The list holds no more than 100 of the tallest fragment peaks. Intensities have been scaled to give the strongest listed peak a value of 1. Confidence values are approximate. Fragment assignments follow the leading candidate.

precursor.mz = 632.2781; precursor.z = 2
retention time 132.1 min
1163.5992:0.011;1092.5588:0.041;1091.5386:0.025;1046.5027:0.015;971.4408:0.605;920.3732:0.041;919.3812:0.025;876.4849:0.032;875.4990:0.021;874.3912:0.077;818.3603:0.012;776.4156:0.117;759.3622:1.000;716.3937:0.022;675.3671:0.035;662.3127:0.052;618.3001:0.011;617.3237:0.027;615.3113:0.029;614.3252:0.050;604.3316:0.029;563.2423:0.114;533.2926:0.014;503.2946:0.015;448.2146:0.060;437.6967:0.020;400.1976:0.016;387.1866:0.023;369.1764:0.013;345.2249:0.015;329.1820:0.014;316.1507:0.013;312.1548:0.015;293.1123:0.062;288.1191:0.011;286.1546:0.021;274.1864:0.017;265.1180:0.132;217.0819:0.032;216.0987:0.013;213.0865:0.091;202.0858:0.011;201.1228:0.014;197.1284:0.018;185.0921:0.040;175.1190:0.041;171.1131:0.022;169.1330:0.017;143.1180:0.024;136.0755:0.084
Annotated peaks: y1 (175.1190), y4 (448.2146), y5 (563.2423), y6 (662.3127), y7 (759.3622), y8 (874.3912), y8++ (437.6967), y9 (971.4408), b2 (293.1123), a2 (265.1180), PV-CO internal (169.1330), PD-CO internal (185.0921), PV internal (197.1284), PD internal (213.0865), DPV internal (312.1548), immonium Y (136.0755)
Leading candidate: YEPDPVDASDR [very strong]
Bond coverage: 7 of 10 | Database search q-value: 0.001 | Protein: Collagen-binding protein (APY09_03360, A0A0V8RZP8) | Residues: 312-322 | Taxon: Schaalia odontolytica | Measured neutral mass: 1262.542 Da | Termini: one end was not made by the enzyme

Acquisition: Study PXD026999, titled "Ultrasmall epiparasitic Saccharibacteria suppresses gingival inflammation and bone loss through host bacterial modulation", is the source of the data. Species of origin: Schaalia odontolytica. Cells grown 24 h in BHI; SDS boiling, freeze-thaw and washes to purify cell walls; mutanolysin release of cell wall proteins; FASP trypsin digestion; C18 cleanup; nanoLC-MS/MS on Orbitrap Fusion. Proteolysis: trypsin. MS used: Orbitrap Fusion.